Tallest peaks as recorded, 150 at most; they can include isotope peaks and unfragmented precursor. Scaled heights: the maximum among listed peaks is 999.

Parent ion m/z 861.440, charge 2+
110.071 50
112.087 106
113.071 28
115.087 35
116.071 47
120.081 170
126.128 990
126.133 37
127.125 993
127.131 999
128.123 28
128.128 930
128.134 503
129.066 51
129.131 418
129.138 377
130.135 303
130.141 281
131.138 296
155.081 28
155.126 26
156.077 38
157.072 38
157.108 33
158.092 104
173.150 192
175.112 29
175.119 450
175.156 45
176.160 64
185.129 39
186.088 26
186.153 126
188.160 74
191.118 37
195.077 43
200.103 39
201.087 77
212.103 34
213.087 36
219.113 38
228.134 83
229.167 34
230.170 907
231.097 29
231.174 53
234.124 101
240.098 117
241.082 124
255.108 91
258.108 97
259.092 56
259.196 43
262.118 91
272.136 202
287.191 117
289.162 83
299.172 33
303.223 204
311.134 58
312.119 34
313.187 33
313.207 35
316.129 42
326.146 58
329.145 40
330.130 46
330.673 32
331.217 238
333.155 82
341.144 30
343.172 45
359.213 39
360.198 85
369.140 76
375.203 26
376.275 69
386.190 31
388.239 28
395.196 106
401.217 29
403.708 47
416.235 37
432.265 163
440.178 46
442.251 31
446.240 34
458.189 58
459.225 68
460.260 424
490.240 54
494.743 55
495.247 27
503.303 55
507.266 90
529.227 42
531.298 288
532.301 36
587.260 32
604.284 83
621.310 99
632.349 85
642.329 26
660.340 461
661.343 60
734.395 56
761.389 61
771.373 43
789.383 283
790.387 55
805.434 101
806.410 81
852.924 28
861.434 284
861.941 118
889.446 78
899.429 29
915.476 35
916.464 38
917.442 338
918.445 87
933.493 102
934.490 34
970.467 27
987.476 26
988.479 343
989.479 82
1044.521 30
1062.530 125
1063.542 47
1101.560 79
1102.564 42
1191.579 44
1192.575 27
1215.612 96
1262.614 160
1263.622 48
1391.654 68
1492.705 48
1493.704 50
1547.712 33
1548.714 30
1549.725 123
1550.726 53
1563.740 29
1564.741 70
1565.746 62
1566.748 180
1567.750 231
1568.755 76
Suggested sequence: [+229.1629]-TEAEEQALNFANR
Match confidence: secure, 99%
Competing matches: none close
Formula: C70[13C]4H117N20[15N]O26
Cleavages seen: 12 of 12
From protein: NAD-dependent epimerase/dehydratase domain-containing protein (KIW84_076980, A0A9D4VZ76)
Protein positions: 169-181
Protein's organism: Pisum sativum
Neutral mass: 1720.865 Da
Order not shown by the fragments: none
Marked peaks: y1 at 175.12, y2 at 289.16, y3 at 360.20, y4 at 507.27, y5 at 621.31, y6 at 734.40, y7 at 805.43, y8 at 933.49, y9 at 1062.53, y10 at 1191.58, y11 at 1262.61, y12 at 1391.65, b1 at 331.22, b2 at 460.26, b3 at 531.30, b4 at 660.34, b5 at 789.38, b6 at 917.44, b7 at 988.48, b8 at 1101.56, b9 at 1215.61, y1-18 at 157.11, y1-17 at 158.09, y2-17 at 272.14, y3-17 at 343.17, y4-17 at 490.24, y5-17 at 604.28, y8-17 at 916.46, y9-18 at 1044.52, b2-18 at 442.25, b4-18 at 642.33, b5-18 at 771.37, b6-18 at 899.43, b7-18 at 970.47, a1 at 303.22, a2 at 432.27, a3 at 503.30, a4 at 632.35, a5 at 761.39, a6 at 889.45, precursor-17^2 at 852.92, precursor^2 at 861.43, internal AL at 185.13, internal AN at 186.09, internal FA-28 at 191.12, internal QA at 200.10, internal EA at 201.09, internal FA at 219.11, internal LN at 228.13, internal EE-28 at 231.10, internal NF-28 at 234.12, internal EQ-18 at 240.10, internal EE-18 at 241.08, internal EQ at 258.11, internal EE at 259.09, internal NF at 262.12, internal ALN at 299.17, internal EQA-18 at 311.13, internal EAE-18 at 312.12, internal QAL at 313.19, internal EQA at 329.15, internal EAE at 330.13, internal NFA at 333.16, internal LNF at 375.20, internal ALNF at 446.24, internal AEEQ at 458.19, imm R-17 at 112.09, imm F at 120.08, intact tag at 230.17, reporter ion at 126.13, reporter ion at 126.13, reporter ion at 127.13, reporter ion at 127.13, reporter ion at 128.12, reporter ion at 128.13, reporter ion at 128.13, reporter ion at 129.13, reporter ion at 129.14, reporter ion at 130.14, reporter ion at 130.14, reporter ion at 131.14, intact tag iso1 at 231.17, b3 iso1 at 532.30, b4 iso1 at 661.34, b5 iso1 at 790.39, precursor^2 iso1 at 861.94, b6 iso1 at 918.45, y8 iso1 at 934.49, b7 iso1 at 989.48, y9 iso1 at 1063.54, b8 iso1 at 1102.56, y10 iso1 at 1192.58, y11 iso1 at 1263.62

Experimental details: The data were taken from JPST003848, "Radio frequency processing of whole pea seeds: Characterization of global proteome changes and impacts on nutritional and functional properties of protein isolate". Sampled organism(s): Lathyrus oleraceus subsp. oleraceus. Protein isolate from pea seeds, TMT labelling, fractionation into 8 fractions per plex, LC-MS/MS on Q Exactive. Recorded for this sample: material: seed protein isolate. The proteins had been digested by trypsin. The instrument in this experiment was Q Exactive; ions were fragmented by HCD.